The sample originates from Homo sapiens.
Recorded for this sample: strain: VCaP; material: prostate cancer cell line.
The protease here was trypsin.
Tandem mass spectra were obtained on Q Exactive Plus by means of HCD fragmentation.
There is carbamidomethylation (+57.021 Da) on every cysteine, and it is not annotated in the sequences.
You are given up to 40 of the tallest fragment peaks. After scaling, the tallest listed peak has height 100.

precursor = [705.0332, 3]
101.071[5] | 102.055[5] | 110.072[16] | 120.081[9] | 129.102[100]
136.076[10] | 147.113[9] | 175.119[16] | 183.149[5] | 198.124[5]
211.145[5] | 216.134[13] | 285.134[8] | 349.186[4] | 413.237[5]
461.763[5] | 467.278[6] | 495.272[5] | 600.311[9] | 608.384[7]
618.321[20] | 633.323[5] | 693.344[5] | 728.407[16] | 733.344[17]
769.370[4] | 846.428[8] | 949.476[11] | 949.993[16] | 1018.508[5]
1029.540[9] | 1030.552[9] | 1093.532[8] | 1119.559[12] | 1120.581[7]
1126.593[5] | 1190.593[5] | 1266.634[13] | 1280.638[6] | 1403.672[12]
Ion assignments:
| m/z | ion |
|---|---|
| 102.055 | E immonium |
| 110.072 | H immonium |
| 120.081 | F immonium |
| 175.119 | y1 |
| 198.124 | b2-H2O |
| 216.134 | b2 |
| 495.272 | internal-PLFH |
| 600.311 | y5-H2O |
| 618.321 | y5 |
| 633.323 | y16^3 |
| 693.344 | y12-H2O^2 |
| 733.344 | y6 |
| 846.428 | y7 |
| 949.476 | y16^2 |
| 1018.508 | y9 |
| 1119.559 | y10 |
| 1266.634 | y11 |
| 1403.672 | y12 |
Call: SKPLFHHFTTAIDTENVR
ID confidence: 0.99
Modifications: none; Formula: C95H145N27O28; Calculated mass: 2112.0752 Da; Precursor mass error: +1.2 ppm; Intensity explained: 42%; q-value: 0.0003; Protein: Guanine nucleotide-binding protein subunit alpha-12 (GNA12, Q03113); Position in protein: 343-360; Protein's organism: Homo sapiens; Precursor neutral mass: 2112.078 Da